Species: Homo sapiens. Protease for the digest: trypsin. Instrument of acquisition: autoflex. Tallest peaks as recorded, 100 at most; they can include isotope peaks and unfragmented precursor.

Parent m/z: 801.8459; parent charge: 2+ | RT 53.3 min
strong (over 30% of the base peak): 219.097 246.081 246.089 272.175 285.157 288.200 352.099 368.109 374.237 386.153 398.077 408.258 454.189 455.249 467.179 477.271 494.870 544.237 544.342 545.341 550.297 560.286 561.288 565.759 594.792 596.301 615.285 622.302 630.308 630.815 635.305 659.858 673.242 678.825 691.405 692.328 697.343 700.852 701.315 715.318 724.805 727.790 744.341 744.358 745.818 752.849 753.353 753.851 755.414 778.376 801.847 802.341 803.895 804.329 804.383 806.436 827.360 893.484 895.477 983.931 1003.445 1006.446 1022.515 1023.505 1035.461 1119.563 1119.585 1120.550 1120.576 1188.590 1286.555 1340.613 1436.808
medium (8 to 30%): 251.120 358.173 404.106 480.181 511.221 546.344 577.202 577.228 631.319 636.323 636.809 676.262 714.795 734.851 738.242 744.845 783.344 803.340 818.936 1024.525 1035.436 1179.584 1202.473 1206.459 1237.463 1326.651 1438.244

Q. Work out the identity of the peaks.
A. 374.237 [y3 +NLK]; 544.342 [y5 +GI]; 691.405 [y6 +F]; 806.436 [y7 +D]; 1022.515 [y9 +ES]; 1119.563 [y10 +P]; 560.286 [y10 2+]; 1286.555 [y11 +S(+79.97)]; 246.089 [b2 +NM]; 1188.590 [y11-H3PO4]; 594.792 [y11-H3PO4 2+]; 630.308 [y12-H3PO4 2+]; 386.153 [b4-H3PO4]; 752.849 [precursor-H3PO4 2+]; 801.847 [precursor 2+]; 630.815 [y12-H3PO4 2+ M+1]; 631.319 [y12-H3PO4 2+ M+2]; 753.353 [precursor-H3PO4 2+ M+1]; 753.851 [precursor-H3PO4 2+ M+2]; 802.341 [precursor 2+ M+1]; 1120.576 [y10 M+1]

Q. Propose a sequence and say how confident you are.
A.
1) NMAS(+79.97)PESDFGINLK (0.99)

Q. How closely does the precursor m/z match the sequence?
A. -1.5 ppm, based on a calculated m/z of 801.8471.

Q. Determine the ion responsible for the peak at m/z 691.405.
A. m/z 691.405 is assigned as y6, that is, the last 6 residues (FGINLK), charge 1+.

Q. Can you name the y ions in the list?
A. y3, y5, y6, y7, y9, y10 and y11.

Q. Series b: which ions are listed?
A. b2.